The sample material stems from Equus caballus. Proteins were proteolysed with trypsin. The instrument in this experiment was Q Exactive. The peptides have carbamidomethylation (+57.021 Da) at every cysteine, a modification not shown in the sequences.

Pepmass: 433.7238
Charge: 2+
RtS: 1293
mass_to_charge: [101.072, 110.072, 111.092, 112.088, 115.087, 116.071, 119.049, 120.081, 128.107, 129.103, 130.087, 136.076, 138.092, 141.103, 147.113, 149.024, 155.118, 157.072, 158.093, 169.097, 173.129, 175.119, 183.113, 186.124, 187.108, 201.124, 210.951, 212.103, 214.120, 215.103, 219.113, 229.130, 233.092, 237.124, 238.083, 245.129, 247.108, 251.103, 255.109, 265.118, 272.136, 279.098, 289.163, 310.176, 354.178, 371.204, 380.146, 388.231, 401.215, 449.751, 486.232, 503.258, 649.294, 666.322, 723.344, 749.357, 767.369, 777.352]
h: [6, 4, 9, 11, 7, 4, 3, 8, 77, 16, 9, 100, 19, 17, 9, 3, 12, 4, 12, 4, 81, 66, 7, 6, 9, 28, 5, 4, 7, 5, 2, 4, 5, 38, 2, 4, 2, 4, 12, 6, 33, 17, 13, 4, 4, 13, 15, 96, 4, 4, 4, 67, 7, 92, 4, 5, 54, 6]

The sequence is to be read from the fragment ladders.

Precursor m/z 433.7238, charge 2+, neutral mass 865.433 Da.

y ions in order from the C-terminus, measured from water plus a proton (19.018):
y1 175.119: +156.101 = R
y2 289.163: +114.044 = N
y3 388.231: +99.068 = V
y4 503.258: +115.027 = D
y5 666.322: +163.064 = Y
y6 767.369: +101.047 = T
What is left from the last y ion to MH+: 99.07 = V

With a calculated mass of 865.429 Da, VTYDVNR is the matched peptide.

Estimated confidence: confident, 99%
Fragment matches: 175.119 = y1, 289.163 = y2, 388.231 = y3, 503.258 = y4, 666.322 = y5, 767.369 = y6, 201.124 = b2, 158.093 = y1-NH3, 272.136 = y2-NH3, 371.204 = y3-NH3, 486.232 = y4-NH3, 649.294 = y5-NH3, 749.357 = y6-H2O, 183.113 = b2-H2O, 173.129 = a2, 186.124 = internal-VN-CO, 187.108 = internal-DV-CO, 214.120 = internal-VN, 215.103 = internal-DV, 237.124 = internal-TY-CO, 247.108 = internal-TY-H2O, 251.103 = internal-YD-CO, 265.118 = internal-TY, 279.098 = internal-YD, 380.146 = internal-TYD, 112.088 = immonium R-NH3, 136.076 = immonium Y